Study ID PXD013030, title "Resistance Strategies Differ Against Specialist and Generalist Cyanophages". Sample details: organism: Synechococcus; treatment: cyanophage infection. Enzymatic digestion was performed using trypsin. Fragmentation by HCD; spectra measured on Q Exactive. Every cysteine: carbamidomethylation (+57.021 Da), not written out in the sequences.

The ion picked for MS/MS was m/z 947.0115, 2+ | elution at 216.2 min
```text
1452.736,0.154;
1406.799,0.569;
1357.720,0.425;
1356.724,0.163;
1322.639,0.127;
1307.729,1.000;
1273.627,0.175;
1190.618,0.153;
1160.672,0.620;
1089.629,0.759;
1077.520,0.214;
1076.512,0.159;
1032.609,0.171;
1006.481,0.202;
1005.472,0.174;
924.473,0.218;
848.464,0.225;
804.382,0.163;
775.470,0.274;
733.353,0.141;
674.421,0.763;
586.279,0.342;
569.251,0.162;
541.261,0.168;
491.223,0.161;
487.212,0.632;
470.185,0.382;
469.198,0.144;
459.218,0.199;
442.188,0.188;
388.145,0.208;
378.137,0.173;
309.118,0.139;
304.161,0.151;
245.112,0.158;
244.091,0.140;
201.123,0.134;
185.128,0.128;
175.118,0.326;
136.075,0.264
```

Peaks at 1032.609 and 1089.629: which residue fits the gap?
Delta = 57.020; match: glycine (G) (residue mass 57.021).

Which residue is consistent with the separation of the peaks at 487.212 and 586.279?
The separation is 99.067, consistent with valine (V) at residue mass 99.068.

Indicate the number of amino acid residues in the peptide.
It has 19 residues.

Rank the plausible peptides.
SGENVVFAGSGITPGLLFK 0.99

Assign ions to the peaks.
{"y13": 1307.729, "y6": 674.421, "y11": 1089.629, "b5": 487.212, "y12": 1160.672, "y14": 1406.799, "b5-NH3": 470.185, "b6": 586.279, "y7": 775.470, "b4": 388.145, "b11 isotope": 1006.481, "a5": 459.218, "b11": 1005.472, "y10": 1032.609, "b8": 804.382, "b6-NH3": 569.251, "b5-H2O": 469.198, "b7": 733.353, "internal EN": 244.091}

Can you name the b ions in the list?
b4, b5, b6, b7, b8 and b11.

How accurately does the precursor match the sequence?
The calculated value is m/z 947.0095, and the resulting error is +2.2 ppm.

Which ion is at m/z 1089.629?
It is y11 at m/z 1089.629: the last 11 residues (GSGITPGLLFK), charge 1+.